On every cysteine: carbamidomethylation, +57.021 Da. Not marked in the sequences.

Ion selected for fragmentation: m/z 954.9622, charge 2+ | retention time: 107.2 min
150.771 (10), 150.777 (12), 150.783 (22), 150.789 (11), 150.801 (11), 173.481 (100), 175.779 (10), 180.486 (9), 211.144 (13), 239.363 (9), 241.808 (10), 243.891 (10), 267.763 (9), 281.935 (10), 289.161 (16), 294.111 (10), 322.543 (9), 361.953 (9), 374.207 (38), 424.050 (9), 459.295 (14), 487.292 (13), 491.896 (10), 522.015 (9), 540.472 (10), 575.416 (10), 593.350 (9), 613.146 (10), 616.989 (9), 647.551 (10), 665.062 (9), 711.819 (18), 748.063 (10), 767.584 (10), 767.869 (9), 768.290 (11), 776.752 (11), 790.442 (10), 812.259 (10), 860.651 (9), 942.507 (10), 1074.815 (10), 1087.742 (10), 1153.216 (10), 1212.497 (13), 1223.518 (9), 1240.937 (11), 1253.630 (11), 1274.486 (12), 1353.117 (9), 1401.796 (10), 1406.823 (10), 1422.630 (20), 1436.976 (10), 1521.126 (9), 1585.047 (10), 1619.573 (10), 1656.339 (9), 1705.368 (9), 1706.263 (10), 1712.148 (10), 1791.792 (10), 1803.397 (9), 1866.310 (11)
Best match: LPYLPLADAYVCEN(+0.98)GGR
Est. probability: 75%
Other possibilities: something unlisted (25%)
Observed mass: 1907.910 Da
What each peak is:
* 289.161 = y3
* 1212.497 = y11
* 1422.630 = y13
* 711.819 = y13 2+
* 211.144 = b2
* 374.207 = b3
* 487.292 = b4
* 459.295 = a4

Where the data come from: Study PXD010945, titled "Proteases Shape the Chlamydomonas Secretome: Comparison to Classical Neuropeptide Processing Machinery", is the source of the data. The analysed material came from Chlamydomonas reinhardtii. Recorded for this sample: material: soluble secretome of mating gametes; extract: SDS-PAGE gel slice, tryptic digest. The sample was digested using trypsin. The instrument in this experiment was Orbitrap Fusion; ions were fragmented by HCD.